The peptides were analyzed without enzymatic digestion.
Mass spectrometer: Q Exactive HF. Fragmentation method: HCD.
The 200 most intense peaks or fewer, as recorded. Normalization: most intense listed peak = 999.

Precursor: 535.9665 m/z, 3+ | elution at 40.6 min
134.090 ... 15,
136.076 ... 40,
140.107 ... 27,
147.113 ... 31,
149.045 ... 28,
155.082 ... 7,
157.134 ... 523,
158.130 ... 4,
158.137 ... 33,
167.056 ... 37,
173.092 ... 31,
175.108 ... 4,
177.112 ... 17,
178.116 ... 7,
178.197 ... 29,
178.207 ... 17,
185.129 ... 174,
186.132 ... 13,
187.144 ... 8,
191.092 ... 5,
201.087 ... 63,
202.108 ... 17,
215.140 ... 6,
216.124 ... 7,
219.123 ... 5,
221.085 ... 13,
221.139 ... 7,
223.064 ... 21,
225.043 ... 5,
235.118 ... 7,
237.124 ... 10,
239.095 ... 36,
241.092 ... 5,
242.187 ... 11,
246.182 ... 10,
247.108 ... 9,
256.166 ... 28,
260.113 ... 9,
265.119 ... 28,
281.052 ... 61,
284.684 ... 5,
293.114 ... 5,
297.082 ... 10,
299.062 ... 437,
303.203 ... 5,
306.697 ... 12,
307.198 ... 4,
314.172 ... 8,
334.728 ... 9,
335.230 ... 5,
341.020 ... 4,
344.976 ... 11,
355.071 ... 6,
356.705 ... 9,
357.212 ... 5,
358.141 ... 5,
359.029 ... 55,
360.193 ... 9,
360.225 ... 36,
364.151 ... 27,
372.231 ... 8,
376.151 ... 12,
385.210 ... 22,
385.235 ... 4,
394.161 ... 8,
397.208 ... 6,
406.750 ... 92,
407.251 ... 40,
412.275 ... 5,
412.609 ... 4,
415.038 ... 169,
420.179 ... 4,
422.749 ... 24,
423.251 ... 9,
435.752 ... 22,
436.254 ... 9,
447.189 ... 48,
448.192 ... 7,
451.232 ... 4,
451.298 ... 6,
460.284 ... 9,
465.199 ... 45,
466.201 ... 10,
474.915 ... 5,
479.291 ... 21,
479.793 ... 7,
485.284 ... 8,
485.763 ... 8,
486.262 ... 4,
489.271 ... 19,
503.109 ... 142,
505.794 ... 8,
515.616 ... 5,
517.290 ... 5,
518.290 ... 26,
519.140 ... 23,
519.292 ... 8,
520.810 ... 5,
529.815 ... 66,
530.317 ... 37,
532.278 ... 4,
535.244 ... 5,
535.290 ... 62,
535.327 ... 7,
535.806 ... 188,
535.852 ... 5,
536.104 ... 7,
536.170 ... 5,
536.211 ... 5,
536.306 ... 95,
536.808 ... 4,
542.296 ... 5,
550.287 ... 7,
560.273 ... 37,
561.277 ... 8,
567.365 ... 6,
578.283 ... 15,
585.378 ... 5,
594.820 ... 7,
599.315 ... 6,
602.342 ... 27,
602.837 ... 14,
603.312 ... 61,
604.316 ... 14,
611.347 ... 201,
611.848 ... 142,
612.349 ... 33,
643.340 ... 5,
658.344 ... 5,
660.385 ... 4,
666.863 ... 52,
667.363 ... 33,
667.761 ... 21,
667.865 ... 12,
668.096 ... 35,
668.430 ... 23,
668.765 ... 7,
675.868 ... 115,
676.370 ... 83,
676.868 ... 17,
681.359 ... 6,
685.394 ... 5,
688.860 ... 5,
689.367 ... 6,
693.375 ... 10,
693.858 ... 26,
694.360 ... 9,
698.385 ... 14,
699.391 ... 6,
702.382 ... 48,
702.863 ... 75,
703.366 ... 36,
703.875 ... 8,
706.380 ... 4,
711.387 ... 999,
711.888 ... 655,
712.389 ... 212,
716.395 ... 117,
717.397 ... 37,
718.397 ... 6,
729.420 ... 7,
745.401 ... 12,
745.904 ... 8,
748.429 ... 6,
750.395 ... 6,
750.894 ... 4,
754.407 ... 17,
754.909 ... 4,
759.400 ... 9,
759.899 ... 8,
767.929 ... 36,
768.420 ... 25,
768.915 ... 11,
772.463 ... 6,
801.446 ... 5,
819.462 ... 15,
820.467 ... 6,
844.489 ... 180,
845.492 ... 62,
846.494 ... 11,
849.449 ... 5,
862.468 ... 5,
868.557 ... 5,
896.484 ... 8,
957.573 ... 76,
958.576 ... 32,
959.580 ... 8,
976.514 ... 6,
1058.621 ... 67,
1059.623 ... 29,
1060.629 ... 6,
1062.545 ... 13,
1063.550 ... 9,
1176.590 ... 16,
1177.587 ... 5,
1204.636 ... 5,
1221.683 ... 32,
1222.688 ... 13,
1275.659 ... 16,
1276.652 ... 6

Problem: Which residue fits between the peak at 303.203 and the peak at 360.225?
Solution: The residue mass of glycine (G) is 57.021, which matches the gap of 57.022.

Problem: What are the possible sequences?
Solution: AIAEYTIKINEGGVK [high, 99%]

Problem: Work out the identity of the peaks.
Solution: imm. Y 136.076; y1 147.113; a2 157.134; a2 iso1 158.137; int. AE-28 173.092; b2 185.129; b2 iso1 186.132; int. TI-28 187.144; int. AE 201.087; int. TI 215.140; int. YT-28 237.124; int. IK 242.187; y2 246.182; int. YT-18 247.108; b3 256.166; int. YT 265.119; int. EY 293.114; y3 303.203; int. IAE 314.172; a4 357.212; y4 360.225; int. AEY 364.151; int. EYT-18 376.151; b4 385.210; int. EYT 394.161; y8(2+) 422.749; y8(2+) iso1 423.251; int. AEYT 465.199; int. AEYT iso1 466.201; y9(2+) 479.291; y9(2+) iso1 479.793; y5 489.271; y10-18(2+) 520.810; y10(2+) 529.815; y10(2+) iso1 530.317; y11-18(2+) 602.342; y6 603.312; y6 iso1 604.316; y11(2+) 611.347; y11(2+) iso1 611.848; y11(2+) iso2 612.349; b12-18(2+) 643.340; y12-18(2+) 666.863; y12-18(2+) iso1 667.363; y12-18(2+) iso2 667.865; y12(2+) 675.868; y12(2+) iso1 676.370; y12(2+) iso2 676.868; y7-18 698.385; y7-18 iso1 699.391; y13-18(2+) 702.382; y13(2+) 711.387; y13(2+) iso1 711.888; y13(2+) iso2 712.389; y7 716.395; y7 iso1 717.397; y7 iso2 718.397; y14(2+) 767.929; y8 844.489; y8 iso1 845.492; y8 iso2 846.494; y9 957.573; y9 iso1 958.576; y9 iso2 959.580; y10 1058.621; y10 iso1 1059.623; y10 iso2 1060.629; y11 1221.683; y11 iso1 1222.688

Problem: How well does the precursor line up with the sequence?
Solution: The m/z calculates to 535.9664, so the error is +0.2 ppm.